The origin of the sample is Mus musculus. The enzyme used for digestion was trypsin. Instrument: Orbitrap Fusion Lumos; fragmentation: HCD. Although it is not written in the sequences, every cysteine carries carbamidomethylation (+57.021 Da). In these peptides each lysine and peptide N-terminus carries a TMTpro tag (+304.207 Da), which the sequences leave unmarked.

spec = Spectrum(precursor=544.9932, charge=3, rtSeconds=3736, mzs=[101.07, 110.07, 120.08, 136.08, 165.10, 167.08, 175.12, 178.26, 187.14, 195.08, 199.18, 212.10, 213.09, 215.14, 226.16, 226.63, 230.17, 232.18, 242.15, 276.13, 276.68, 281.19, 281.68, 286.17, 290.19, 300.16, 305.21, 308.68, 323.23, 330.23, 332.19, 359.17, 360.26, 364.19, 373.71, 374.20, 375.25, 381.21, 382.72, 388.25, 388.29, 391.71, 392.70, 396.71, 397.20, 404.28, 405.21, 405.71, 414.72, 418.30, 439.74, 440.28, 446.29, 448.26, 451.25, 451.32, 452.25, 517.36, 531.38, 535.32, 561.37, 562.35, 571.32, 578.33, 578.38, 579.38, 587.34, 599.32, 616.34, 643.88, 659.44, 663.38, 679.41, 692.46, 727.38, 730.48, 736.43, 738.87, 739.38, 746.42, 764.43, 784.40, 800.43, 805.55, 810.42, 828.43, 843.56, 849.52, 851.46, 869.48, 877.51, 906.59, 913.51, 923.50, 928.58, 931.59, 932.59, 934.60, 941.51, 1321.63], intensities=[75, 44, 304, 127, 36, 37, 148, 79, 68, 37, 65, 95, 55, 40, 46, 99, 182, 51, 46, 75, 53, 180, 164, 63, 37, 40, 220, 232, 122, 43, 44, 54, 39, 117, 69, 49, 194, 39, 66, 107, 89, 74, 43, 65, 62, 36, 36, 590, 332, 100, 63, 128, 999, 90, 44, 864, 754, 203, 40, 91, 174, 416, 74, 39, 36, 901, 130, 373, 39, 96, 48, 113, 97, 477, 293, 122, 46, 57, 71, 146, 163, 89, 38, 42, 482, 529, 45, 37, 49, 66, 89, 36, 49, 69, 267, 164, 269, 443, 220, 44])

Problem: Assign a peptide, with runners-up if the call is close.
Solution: M[Oxidation]FQTLIQK
Reliability: 99%
Lower-ranked matches: none

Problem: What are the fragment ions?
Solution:
m/z 579.38: y2
m/z 451.32: y1
m/z 452.25: b1
m/z 828.43: b4
m/z 810.42: b4-H2O
m/z 692.46: y3
m/z 562.35: y2-NH3
m/z 599.32: b2
m/z 120.08: imm F
m/z 727.38: b3
m/z 305.21: tag ion
m/z 941.51: b5
m/z 561.37: y2-H2O
m/z 281.68: y2-NH3++
m/z 764.43: b4-CH4SO
m/z 663.38: b3-CH4SO
m/z 535.32: b2-CH4SO
m/z 877.51: b5-CH4SO
m/z 101.07: imm Q
m/z 571.32: a2
m/z 923.50: b5-H2O
m/z 913.51: a5
m/z 226.16: y1++
m/z 805.55: y4
m/z 800.43: a4
m/z 290.19: y2++
m/z 906.59: y5

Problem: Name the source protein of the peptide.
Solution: ATP synthase F(0) complex subunit j, mitochondrial (Atp5mj, P56379), residues 1 to 8.

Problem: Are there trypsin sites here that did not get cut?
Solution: Count: 0.